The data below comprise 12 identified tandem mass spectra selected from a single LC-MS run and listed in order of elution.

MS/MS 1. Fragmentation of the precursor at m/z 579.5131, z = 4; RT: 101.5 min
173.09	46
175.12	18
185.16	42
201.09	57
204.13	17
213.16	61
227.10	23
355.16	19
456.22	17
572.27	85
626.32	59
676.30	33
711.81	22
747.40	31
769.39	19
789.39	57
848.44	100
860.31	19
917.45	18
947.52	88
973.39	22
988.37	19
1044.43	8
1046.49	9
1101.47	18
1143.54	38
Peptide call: AGADSC[+57.0215]RPEDLPEQYGLHDGK
Posterior probability: 0.90
Next best: none close
Formula: C96H147N29O36S; Calculated monoisotopic mass: 2314.0284 Da; Explained intensity: 34%; Measured neutral mass: 2314.023 Da
Fragment annotation: 204.13 (y2), 355.16 (int. PEQ), 456.22 (y4), 572.27 (y10 2+), 626.32 (y6), 789.39 (y7), 917.45 (y8), 1046.49 (y9), 1143.54 (y10)

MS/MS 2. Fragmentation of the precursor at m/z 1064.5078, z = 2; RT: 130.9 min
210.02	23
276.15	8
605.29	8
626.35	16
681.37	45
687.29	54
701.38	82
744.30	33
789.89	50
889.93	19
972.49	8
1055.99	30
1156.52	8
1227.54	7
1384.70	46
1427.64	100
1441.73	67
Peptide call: WYAEHGPAMLAAEPTQVEK
Posterior probability: 0.90
Next best: none close
Formula: C96H142N24O29S; Calculated monoisotopic mass: 2127.0095 Da; Explained intensity: 85%; Measured neutral mass: 2127.001 Da
Fragment annotation: 276.15 (y2), 605.29 (b11-H2O 2+), 687.29 (b5), 701.38 (y6), 744.30 (b6), 789.89 (y15 2+), 889.93 (y17 2+), 972.49 (y9), 1055.99 (parent-NH3 2+), 1156.52 (b10), 1384.70 (y13), 1427.64 (b13), 1441.73 (y14)

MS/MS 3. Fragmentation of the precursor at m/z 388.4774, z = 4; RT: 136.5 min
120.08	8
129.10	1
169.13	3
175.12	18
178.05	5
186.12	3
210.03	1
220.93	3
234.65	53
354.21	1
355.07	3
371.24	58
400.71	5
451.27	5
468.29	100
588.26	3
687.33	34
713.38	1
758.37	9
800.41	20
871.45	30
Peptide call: ASGKDEVIALVPPVR
Posterior probability: 0.99
Next best: none close
Formula: C69H119N19O21; Calculated monoisotopic mass: 1549.8828 Da; Explained intensity: 91%; Measured neutral mass: 1549.880 Da
Fragment annotation: 175.12 (y1), 186.12 (y3 2+), 234.65 (y4 2+), 354.21 (y3-NH3), 371.24 (y3), 400.71 (b8 2+), 451.27 (y4-NH3), 468.29 (y4), 588.26 (b6), 687.33 (b7), 800.41 (b8), 871.45 (b9)

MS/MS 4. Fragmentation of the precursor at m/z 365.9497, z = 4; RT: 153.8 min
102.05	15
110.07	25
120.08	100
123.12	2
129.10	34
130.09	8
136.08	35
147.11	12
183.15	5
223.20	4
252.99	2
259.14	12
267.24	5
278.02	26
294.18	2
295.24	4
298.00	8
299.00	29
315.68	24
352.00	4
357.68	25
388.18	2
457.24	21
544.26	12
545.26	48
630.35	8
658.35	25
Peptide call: KAGAEIVSFTYFK
Posterior probability: 0.90
Next best: none close
Formula: C70H105N15O19; Calculated monoisotopic mass: 1459.7711 Da; Explained intensity: 46%; Measured neutral mass: 1459.770 Da
Fragment annotation: 102.05 (immonium E), 120.08 (b3-H2O 2+), 129.10 (y1-H2O), 130.09 (y1-NH3), 136.08 (immonium Y), 147.11 (y1), 294.18 (y2), 388.18 (y6-NH3 2+), 457.24 (b5)

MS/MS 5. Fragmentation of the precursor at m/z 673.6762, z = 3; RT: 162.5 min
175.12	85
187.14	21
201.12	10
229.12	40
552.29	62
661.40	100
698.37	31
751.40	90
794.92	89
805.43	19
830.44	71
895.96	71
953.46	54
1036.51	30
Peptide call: IDMASPNMNLRDPILYR
Posterior probability: 0.90
Next best: none close
Formula: C87H143N25O26S2; Calculated monoisotopic mass: 2018.0078 Da; Explained intensity: 79%; Measured neutral mass: 2018.007 Da
Fragment annotation: 175.12 (y1), 201.12 (a2), 229.12 (b2), 661.40 (y5), 751.40 (y12 2+), 794.92 (y13 2+), 830.44 (y14 2+), 895.96 (y15 2+), 953.46 (y16 2+)

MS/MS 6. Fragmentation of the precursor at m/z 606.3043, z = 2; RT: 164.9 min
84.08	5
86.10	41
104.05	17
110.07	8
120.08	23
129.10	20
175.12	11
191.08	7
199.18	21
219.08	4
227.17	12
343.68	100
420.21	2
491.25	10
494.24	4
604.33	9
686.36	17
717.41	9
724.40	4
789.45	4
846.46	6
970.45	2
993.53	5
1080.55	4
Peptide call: MSFELLATDGK
Posterior probability: 0.99
Next best: none close
Formula: C53H86N12O18S; Calculated monoisotopic mass: 1210.5904 Da; Explained intensity: 47%; Measured neutral mass: 1210.594 Da
Fragment annotation: 84.08 (immonium K-NH3), 86.10 (immonium L/I), 104.05 (immonium M), 120.08 (immonium F), 129.10 (y1-H2O), 191.08 (a2), 219.08 (b2), 420.21 (y4), 491.25 (y5), 604.33 (y6), 717.41 (y7), 846.46 (y8), 993.53 (y9), 1080.55 (y10)

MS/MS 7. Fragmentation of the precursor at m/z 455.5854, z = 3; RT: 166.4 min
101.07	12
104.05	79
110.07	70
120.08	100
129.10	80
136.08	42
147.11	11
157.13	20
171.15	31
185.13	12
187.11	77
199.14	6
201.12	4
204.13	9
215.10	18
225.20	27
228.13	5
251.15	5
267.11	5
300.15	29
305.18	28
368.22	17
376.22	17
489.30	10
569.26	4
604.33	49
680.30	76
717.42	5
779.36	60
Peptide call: YSAGVVALDLATGK
Posterior probability: 0.99
Next best: none close
Formula: C61H101N15O20; Calculated monoisotopic mass: 1363.7347 Da; Explained intensity: 40%; Measured neutral mass: 1363.734 Da
Fragment annotation: 129.10 (y1-H2O), 136.08 (immonium Y), 147.11 (y1), 187.11 (y2-NH3), 204.13 (y2), 228.13 (int. AGV), 300.15 (int. ALD), 305.18 (y3), 376.22 (y4), 489.30 (y5), 604.33 (y6), 717.42 (y7)

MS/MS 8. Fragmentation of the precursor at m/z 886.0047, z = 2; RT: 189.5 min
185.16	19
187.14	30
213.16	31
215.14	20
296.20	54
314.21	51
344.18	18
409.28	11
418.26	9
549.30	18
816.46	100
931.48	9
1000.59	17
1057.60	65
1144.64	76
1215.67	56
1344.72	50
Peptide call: IVTIEASGIAPAVMTGLK
Posterior probability: 0.99
Next best: none close
Formula: C79H139N19O24S; Calculated monoisotopic mass: 1769.9961 Da; Explained intensity: 99%; Measured neutral mass: 1769.995 Da
Fragment annotation: 185.16 (a2), 187.14 (int. TI-CO), 213.16 (b2), 215.14 (int. TI), 296.20 (b3-H2O), 314.21 (b3), 344.18 (int. TIE), 409.28 (b4-H2O), 418.26 (y4), 549.30 (y5), 816.46 (y8), 1000.59 (y10), 1057.60 (y11), 1144.64 (y12), 1215.67 (y13), 1344.72 (y14)

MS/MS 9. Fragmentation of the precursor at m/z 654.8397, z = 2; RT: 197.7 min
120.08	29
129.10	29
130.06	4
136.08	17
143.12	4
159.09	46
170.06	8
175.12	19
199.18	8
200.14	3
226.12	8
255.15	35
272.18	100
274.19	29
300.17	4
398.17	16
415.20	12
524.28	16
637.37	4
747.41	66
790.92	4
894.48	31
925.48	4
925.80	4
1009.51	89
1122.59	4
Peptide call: WIDFPYQALR
Posterior probability: 0.95
Next best: WLDFPYQALR - 0.05
Formula: C64H89N15O15; Calculated monoisotopic mass: 1307.6663 Da; Explained intensity: 70%; Measured neutral mass: 1307.665 Da
Fragment annotation, taking the likeliest candidate: 120.08 (immonium F), 136.08 (immonium Y), 159.09 (immonium W), 175.12 (y1), 272.18 (a2), 300.17 (b2), 415.20 (b3), 747.41 (y6), 894.48 (y7), 1009.51 (y8), 1122.59 (y9)

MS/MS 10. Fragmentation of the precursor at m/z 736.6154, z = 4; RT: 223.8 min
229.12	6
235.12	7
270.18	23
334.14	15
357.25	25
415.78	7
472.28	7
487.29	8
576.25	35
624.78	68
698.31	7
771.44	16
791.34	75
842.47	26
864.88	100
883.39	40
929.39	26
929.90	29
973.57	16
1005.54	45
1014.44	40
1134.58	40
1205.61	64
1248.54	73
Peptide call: KLFKEVLDLEFGEFPHMTFEEAMR
Posterior probability: 0.90
Next best: none close
Formula: C136H203N31O38S2; Calculated monoisotopic mass: 2942.4347 Da; Explained intensity: 62%; Measured neutral mass: 2942.432 Da
Fragment annotation: 229.12 (int. EV), 235.12 (int. PH), 334.14 (int. EFG), 487.29 (b8 2+), 576.25 (y9 2+), 624.78 (y10 2+), 698.31 (y11 2+), 791.34 (y13 2+), 864.88 (y14 2+), 883.39 (y7), 973.57 (b8), 1014.44 (y8), 1248.54 (y10)

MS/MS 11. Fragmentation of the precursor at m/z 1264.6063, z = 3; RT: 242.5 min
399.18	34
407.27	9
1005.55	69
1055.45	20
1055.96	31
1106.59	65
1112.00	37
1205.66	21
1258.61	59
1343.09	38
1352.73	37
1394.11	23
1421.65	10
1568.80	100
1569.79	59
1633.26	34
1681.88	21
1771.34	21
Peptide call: NHFQSLQQHWDANEMDKISEFVTPQMLEFLK isolated at M+1
Posterior probability: 0.90
Next best: none close
Formula: C170H252N44O51S2; Calculated monoisotopic mass: 3789.7920 Da; Explained intensity: 80%; Measured neutral mass: 3790.797 Da (M+1 peak)
Fragment annotation: 399.18 (b3), 407.27 (y3), 1005.55 (y8), 1055.45 (b17 2+), 1055.96 (b17 2+ isotope), 1106.59 (y9), 1112.00 (b18 2+), 1205.66 (y10), 1258.61 (parent-NH3 3+), 1343.09 (b22 2+), 1352.73 (y11), 1421.65 (b11), 1568.80 (y13), 1681.88 (y14)

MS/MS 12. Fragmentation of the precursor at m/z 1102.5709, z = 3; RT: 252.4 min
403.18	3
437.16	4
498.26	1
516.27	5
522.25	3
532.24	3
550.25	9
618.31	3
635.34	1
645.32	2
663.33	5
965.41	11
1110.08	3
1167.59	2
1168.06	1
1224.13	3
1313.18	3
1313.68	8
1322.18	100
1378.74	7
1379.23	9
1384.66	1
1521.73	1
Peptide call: FSSDLLPVIDSLELALAHSSADDEHVKQIR
Posterior probability: 0.90
Next best: none close
Formula: C145H233N39O49; Calculated monoisotopic mass: 3304.6939 Da; Explained intensity: 84%; Measured neutral mass: 3304.691 Da
Fragment annotation: 403.18 (int. SSDL), 437.16 (b4), 522.25 (a5), 532.24 (b5-H2O), 550.25 (b5), 635.34 (a6), 645.32 (b6-H2O), 663.33 (b6), 1110.08 (y20 2+), 1167.59 (y21 2+), 1224.13 (y22 2+), 1313.18 (y24-H2O 2+), 1313.68 (y24-NH3 2+), 1322.18 (y24 2+), 1378.74 (y25 2+), 1384.66 (y12), 1521.73 (y13)

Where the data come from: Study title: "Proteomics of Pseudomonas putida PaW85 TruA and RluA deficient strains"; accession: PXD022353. Sample source (organism): Pseudomonas putida KT2440. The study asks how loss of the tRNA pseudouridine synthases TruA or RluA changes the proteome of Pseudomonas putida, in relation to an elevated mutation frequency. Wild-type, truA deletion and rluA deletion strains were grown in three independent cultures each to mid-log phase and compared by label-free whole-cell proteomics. Conditions of this sample: strain: PaW85 (KT2440 isogenic); material: whole cells; genotype: wild type; medium: M9 glucose + casamino acids; time: mid-log phase. The protease used was trypsin. Note that the instrument was LTQ Orbitrap XL.